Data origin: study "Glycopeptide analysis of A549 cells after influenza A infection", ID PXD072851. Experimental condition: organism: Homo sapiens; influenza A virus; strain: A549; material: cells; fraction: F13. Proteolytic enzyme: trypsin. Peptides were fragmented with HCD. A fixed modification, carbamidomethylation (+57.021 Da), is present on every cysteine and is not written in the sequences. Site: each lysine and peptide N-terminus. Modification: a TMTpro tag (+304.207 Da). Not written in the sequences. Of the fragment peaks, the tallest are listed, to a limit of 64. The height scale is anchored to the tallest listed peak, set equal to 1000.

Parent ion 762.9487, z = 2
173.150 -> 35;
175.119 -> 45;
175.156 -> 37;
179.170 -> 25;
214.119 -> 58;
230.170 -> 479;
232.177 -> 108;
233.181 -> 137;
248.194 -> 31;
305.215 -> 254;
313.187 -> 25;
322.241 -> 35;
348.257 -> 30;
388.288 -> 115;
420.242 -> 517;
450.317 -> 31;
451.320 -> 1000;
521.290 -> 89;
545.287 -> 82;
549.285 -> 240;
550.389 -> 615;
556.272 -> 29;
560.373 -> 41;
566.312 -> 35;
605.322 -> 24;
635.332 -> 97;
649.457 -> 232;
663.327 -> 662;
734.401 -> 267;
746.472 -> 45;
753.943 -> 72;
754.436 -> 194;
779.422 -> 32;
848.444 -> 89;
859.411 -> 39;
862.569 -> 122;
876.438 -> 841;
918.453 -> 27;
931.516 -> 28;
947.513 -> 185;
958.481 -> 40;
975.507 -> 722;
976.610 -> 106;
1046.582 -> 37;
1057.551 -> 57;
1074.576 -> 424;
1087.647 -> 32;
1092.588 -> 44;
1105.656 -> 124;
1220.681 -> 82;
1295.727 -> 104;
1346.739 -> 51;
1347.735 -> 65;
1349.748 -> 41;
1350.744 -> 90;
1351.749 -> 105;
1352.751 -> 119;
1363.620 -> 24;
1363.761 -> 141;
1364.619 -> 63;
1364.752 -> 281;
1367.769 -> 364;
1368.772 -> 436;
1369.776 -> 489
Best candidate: DENVNVVK
ID confidence: 99%
Next best: n/a
PTMs: only the fixed ones; Precursor mass error: +1.6 ppm; Bonds covered: 6 of 7; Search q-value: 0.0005; Protein match: Symplekin (SYMPK, Q92797); Organism: Homo sapiens
Marked peaks:
451.320,y1
550.389,y2
649.457,y3
862.569,y5
976.610,y6
1105.656,y7
420.242,b1
549.285,b2
663.327,b3
876.438,b5
975.507,b6
1074.576,b7
746.472,y4-NH3
1087.647,y7-H2O
859.411,b5-NH3
958.481,b6-NH3
1057.551,b7-NH3
521.290,a2
635.332,a3
848.444,a5
947.513,a6
1046.582,a7
753.943,prec-H2O(2+)
754.436,prec-NH3(2+)
214.119,int(NV)
313.187,int(VNV)
305.215,cleaved tag